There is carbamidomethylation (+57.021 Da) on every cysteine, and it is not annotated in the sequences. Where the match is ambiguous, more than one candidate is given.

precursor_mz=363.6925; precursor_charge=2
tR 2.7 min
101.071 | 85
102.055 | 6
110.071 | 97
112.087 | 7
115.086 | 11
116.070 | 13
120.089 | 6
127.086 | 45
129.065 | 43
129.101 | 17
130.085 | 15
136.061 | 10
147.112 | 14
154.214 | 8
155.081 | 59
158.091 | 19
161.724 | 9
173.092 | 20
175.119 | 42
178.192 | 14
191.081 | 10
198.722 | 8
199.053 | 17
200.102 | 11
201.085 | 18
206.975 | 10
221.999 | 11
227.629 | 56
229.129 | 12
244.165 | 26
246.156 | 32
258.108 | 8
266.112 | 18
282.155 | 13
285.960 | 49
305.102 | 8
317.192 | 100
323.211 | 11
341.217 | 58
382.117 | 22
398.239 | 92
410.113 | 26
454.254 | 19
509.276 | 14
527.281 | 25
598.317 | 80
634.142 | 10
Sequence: GAAEGPPK
Probability correct: 0.99
Molecular formula: C31H51N9O11
Theoretical neutral mass: 725.3708 Da
Precursor mass error: -0.5 ppm
Explained intensity: 37%
Backbone bonds with an ion: 6 of 7
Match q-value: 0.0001
Residues whose order the peaks leave open: G1-A2
Annotation:
101.071 | 85 [a2]
102.055 | 6 [imm. E]
110.071 | 97 [unknown]
112.087 | 7 [unknown]
115.086 | 11 [unknown]
116.070 | 13 [unknown]
120.089 | 6 [unknown]
127.086 | 45 [unknown]
129.065 | 43 [b2]
129.101 | 17 [y1-H2O]
130.085 | 15 [y1-NH3]
136.061 | 10 [unknown]
147.112 | 14 [y1]
154.214 | 8 [unknown]
155.081 | 59 [unknown]
158.091 | 19 [unknown]
161.724 | 9 [unknown]
173.092 | 20 [unknown]
175.119 | 42 [unknown]
178.192 | 14 [unknown]
191.081 | 10 [unknown]
198.722 | 8 [unknown]
199.053 | 17 [unknown]
200.102 | 11 [b3]
201.085 | 18 [unknown]
206.975 | 10 [unknown]
221.999 | 11 [unknown]
227.629 | 56 [unknown]
229.129 | 12 [unknown]
244.165 | 26 [y2]
246.156 | 32 [unknown]
258.108 | 8 [internal AEG]
266.112 | 18 [unknown]
282.155 | 13 [unknown]
285.960 | 49 [unknown]
305.102 | 8 [unknown]
317.192 | 100 [unknown]
323.211 | 11 [unknown]
341.217 | 58 [y3]
382.117 | 22 [unknown]
398.239 | 92 [y4]
410.113 | 26 [unknown]
454.254 | 19 [unknown]
509.276 | 14 [unknown]
527.281 | 25 [y5]
598.317 | 80 [y6]
634.142 | 10 [unknown]

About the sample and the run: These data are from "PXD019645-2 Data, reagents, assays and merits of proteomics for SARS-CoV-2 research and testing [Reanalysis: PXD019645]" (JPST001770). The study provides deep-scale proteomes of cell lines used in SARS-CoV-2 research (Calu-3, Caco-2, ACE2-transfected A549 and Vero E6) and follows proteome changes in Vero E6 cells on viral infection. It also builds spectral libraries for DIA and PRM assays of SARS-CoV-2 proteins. Proteolytic enzyme: trypsin. Instrument for these spectra: Orbitrap Fusion Lumos.